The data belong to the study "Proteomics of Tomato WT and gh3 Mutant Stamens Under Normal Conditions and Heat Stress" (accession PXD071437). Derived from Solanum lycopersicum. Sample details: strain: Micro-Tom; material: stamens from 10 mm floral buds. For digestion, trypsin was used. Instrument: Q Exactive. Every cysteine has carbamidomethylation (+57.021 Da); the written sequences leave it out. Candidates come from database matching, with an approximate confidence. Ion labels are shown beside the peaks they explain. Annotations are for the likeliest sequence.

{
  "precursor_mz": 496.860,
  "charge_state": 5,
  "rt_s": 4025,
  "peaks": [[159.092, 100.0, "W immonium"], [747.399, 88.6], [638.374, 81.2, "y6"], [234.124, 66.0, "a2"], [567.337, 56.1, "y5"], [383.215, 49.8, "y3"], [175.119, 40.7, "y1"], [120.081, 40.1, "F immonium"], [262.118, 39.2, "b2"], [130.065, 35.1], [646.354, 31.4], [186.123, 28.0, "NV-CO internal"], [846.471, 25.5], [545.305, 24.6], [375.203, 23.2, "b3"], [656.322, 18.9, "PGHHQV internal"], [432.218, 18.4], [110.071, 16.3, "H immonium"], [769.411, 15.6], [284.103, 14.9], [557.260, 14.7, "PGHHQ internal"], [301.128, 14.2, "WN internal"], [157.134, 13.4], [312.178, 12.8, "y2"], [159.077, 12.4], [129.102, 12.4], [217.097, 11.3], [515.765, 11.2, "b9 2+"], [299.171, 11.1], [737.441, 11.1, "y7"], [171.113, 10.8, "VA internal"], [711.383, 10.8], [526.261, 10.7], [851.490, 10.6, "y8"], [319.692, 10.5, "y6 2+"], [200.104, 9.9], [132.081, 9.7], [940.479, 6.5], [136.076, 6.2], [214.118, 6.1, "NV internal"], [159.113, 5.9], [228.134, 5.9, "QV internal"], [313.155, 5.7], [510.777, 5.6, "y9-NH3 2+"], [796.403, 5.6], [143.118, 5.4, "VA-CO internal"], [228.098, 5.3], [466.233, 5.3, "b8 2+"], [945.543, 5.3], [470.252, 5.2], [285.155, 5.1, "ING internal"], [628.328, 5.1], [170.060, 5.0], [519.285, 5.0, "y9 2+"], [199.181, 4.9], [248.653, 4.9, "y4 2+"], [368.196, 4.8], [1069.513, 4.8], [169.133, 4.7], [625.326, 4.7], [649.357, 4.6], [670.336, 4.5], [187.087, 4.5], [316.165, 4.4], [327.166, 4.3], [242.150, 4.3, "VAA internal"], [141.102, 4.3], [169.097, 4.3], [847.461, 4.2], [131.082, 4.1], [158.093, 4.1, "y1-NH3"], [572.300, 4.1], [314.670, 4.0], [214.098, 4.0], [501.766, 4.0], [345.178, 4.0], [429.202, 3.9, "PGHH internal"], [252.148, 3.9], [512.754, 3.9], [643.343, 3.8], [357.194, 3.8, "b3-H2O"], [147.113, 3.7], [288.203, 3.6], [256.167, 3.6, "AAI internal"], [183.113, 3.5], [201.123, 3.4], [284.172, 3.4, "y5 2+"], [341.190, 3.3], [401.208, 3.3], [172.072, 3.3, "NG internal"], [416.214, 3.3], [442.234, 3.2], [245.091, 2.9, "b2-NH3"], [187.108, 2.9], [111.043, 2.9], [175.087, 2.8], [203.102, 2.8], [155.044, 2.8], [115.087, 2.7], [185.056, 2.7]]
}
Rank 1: NFLPGHHQVINGEWNVAAIAHR
Assignment confidence: 99%
Theoretical neutral mass: 2479.2621 Da | Cleavages seen: 13 of 21 | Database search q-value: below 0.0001 | Order not fixed by the main ion series: N1-F2, P4-Q8, I10-E13